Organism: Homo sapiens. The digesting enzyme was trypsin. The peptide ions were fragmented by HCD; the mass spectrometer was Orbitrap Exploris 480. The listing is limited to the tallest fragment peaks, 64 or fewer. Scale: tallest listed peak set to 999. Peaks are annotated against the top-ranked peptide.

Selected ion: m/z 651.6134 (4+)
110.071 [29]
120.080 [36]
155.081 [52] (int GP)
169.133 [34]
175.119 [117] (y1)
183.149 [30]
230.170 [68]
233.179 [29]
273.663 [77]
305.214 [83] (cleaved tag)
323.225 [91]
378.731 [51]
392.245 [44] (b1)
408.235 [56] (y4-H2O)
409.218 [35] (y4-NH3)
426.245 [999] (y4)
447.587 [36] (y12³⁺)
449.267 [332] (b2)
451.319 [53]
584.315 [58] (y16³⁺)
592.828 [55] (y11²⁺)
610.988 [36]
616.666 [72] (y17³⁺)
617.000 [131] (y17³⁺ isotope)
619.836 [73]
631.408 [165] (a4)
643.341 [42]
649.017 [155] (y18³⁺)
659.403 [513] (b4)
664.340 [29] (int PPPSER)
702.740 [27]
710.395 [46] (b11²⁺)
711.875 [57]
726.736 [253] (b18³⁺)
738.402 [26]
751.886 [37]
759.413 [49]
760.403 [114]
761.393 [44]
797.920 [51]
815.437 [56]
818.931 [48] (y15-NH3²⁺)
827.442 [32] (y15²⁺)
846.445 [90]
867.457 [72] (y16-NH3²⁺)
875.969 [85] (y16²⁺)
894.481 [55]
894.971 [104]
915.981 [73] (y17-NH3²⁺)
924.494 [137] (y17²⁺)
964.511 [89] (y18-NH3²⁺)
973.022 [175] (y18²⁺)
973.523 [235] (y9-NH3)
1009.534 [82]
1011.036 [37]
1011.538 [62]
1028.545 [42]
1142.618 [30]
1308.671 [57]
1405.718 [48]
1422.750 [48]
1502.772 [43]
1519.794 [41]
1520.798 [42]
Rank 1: (tmtpro)-SGPLPPPPSERPPPPVRDPPGR (fairly high, 90%)
Monoisotopic mass: 2602.4304 Da
Mass error: -2.3 ppm
Taxon: Homo sapiens
Observed mass: 2602.424 Da
Order taken from the database: P3-L4, P8-E10, P12-D18, P19-G21